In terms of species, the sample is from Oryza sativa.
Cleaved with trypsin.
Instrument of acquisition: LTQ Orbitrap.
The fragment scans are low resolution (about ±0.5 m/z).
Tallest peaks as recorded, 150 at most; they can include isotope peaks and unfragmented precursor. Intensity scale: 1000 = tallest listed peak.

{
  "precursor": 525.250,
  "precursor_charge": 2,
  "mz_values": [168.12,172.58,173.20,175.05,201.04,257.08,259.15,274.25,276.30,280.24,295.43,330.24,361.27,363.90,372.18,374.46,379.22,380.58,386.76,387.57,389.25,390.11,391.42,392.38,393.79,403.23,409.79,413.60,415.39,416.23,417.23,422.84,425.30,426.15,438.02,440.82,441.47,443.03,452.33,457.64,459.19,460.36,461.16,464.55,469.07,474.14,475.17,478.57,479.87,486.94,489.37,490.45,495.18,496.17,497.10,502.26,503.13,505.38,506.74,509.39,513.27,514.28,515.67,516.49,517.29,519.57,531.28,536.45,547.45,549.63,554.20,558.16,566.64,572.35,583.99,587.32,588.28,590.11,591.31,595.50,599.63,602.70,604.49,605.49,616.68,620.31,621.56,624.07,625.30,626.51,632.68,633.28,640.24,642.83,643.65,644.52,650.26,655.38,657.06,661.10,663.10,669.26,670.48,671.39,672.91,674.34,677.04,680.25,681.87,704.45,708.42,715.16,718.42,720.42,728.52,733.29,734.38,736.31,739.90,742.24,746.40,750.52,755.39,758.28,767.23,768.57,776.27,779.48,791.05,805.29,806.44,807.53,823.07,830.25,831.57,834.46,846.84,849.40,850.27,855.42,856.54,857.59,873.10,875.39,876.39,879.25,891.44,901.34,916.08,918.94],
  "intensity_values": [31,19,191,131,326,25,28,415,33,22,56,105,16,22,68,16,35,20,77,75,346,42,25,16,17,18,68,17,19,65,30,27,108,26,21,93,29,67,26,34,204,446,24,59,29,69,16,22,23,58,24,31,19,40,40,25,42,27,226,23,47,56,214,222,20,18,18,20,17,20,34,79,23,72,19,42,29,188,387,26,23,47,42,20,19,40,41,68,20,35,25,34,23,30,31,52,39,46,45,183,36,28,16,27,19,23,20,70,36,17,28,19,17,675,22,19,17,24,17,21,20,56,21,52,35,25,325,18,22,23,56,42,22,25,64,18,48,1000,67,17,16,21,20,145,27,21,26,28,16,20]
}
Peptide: SLEEMADVR 99%
Mods: none
Calculated mass: 1048.4859 Da
Matched intensity: 55%
Backbone bonds with an ion: 7 of 8
Neutral mass: 1048.485 Da
Ion assignments: 849.40 [y7], 720.42 [y6], 460.36 [y4], 274.25 [y2], 591.31 [y5], 389.25 [y3], 201.04 [b2], 776.27 [b7], 516.49 [precursor-H2O++], 459.19 [b4], 173.20 [a2], 590.11 [b5], 661.10 [b6], 875.39 [b8], 175.05 [y1], 425.30 [y7++], 330.24 [b3], 850.27 [y7 isotope], 758.28 [b7-H2O], 390.11 [y3 isotope], 876.39 [b8 isotope], 461.16 [y4 isotope]